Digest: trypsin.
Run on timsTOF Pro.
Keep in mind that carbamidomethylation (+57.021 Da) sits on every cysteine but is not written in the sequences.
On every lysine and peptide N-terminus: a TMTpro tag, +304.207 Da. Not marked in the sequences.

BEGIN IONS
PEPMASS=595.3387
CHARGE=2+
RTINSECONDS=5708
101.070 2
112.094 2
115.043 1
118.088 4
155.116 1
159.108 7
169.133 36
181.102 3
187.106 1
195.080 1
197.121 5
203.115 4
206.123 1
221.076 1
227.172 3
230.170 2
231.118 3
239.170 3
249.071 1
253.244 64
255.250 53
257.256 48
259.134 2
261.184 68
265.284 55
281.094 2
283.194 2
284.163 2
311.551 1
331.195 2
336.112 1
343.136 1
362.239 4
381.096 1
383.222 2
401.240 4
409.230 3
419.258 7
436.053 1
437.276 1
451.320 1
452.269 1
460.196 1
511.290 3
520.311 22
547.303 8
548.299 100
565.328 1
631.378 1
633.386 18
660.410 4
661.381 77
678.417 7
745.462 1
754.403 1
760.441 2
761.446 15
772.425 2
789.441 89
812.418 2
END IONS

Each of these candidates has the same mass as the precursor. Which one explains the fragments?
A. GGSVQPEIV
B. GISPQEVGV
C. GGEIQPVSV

Answer: C
Series b and y, matched ions: 3 for A, 2 for B and 7 for C.

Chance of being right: 98%
Annotated peaks: [(101.070, "imm. Q"), (118.088, "y1"), (187.106, "y2-H2O"), (284.163, "internal-PVS"), (362.239, "b1"), (383.222, "y4-H2O"), (401.240, "y4"), (419.258, "b2"), (511.290, "y5-H2O"), (520.311, "a3"), (548.299, "b3"), (633.386, "a4"), (661.381, "b4"), (754.403, "y7-NH3"), (761.446, "a5"), (772.425, "b5-NH3"), (789.441, "b5")]